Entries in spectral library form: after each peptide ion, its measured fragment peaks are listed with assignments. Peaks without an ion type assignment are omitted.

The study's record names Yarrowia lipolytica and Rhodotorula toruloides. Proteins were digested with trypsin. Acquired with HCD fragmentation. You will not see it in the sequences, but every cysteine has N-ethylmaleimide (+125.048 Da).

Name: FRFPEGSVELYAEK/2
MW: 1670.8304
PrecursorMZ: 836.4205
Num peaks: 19
129.102 42 y1-H2O
136.074 54 imm(Y)
147.111 78 y1
258.144 42 y2-H2O
276.153 49 y2
287.145 33 b2-NH3
304.177 26 b2
347.189 65 y3
581.798 43 b10²⁺
623.337 43 y5
827.400 43 precursor-H2O²⁺
1049.498 86 b9
1162.580 72 b10
1221.586 42 y11
1297.645 36 a11
1325.634 80 b11
1368.665 52 y12
1396.681 100 b12
1525.733 72 b13
Confidence in the match: 99%

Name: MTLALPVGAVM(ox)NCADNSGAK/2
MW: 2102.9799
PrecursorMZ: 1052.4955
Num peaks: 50
169.133 4 internal PV-CO
185.128 3 internal LA
197.127 2 internal PV
205.099 2 a2
215.084 7 b2-H2O
215.138 2 internal TL
233.094 4 b2
268.165 2 internal TLA-H2O
275.171 2 y3
286.175 14 internal TLA
298.212 2 internal LAL
325.186 3 internal PVGA
328.168 19 b3-H2O
346.179 13 b3
362.202 2 y4
381.249 6 internal ALPV
389.221 7 a4
399.205 9 b4-H2O
399.260 11 internal TLAL
417.216 38 b4
424.254 2 internal PVGAV
476.245 5 y5
502.305 10 a5
512.289 11 b5-H2O
530.300 11 b5
591.271 3 y6
662.310 2 y7
755.850 6 y15-CH4SO²⁺
778.844 2 y15-H2O²⁺
779.339 2 y15-NH3²⁺
787.849 56 y15²⁺
812.388 2 y16-CH4SO²⁺
844.392 10 y16²⁺
890.366 4 y8
1004.406 7 y9
1087.446 5 y10-CH4SO
1151.442 10 y10
1186.521 4 y11-CH4SO
1250.511 9 y11
1257.549 2 y12-CH4SO
1314.572 7 y13-CH4SO
1321.547 6 y12
1378.568 22 y13
1477.636 5 y14
1510.692 30 y15-CH4SO
1556.676 2 y15-H2O
1557.670 4 y15-NH3
1574.690 100 y15
1623.781 2 y16-CH4SO
1687.773 5 y16
Confidence in the match: 99%

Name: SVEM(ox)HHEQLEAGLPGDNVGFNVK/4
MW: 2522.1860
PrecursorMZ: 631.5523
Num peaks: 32
120.080 4 imm(F)
147.112 7 y1
155.080 5 internal PG
159.112 5 a2
270.108 11 internal PGD
360.225 4 y3
384.151 18 internal PGDN
483.217 4 internal PGDNV
497.706 12 b8²⁺
507.289 5 y4
514.758 6 y10-H2O²⁺
515.253 15 y10-NH3²⁺
523.767 52 y10²⁺
554.248 13 b9²⁺
564.314 46 y5
618.769 25 b10²⁺
645.282 5 b11-H2O²⁺
653.968 4 b18³⁺
654.288 26 b11²⁺
663.382 14 y6
673.794 8 b12-H2O²⁺
682.798 100 b12²⁺
739.340 30 b13²⁺
777.425 7 y7
892.450 7 y8
930.914 9 b17²⁺
932.441 6 y9-NH3
949.471 16 y9
1029.492 4 y10-NH3
1046.526 11 y10
1364.591 6 b12
1477.670 7 b13
Confidence in the match: 99%

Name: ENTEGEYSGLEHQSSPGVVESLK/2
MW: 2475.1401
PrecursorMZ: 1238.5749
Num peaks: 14
147.113 6 y1
347.228 16 y3
476.271 10 y4
575.337 8 y5
828.482 34 y8
908.962 8 y17²⁺
1001.987 24 y19²⁺
1002.535 15 y10
1117.016 12 y21²⁺
1130.605 14 y11
1229.569 100 precursor-H2O²⁺
1267.675 19 y12
1474.627 9 b13
1648.679 14 b15
Confidence in the match: 99%

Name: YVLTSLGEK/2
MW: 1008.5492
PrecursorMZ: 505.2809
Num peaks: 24
129.101 2 y1-H2O
130.085 1 y1-NH3
136.075 60 imm(Y)
143.117 3 internal LG-CO
147.113 2 y1
171.111 2 internal LG
197.128 2 internal LT-H2O
201.122 1 internal SL
215.138 5 internal LT
235.143 100 a2
263.138 31 b2
276.159 1 y2
333.175 6 y3
359.193 1 internal TSLG
374.218 1 y7²⁺
376.222 1 b3
446.258 2 y4
496.273 3 precursor-H2O²⁺
533.292 7 y5
617.308 11 y6-NH3
634.339 19 y6
729.412 4 y7-H2O
747.421 75 y7
846.483 10 y8
Confidence in the match: 99%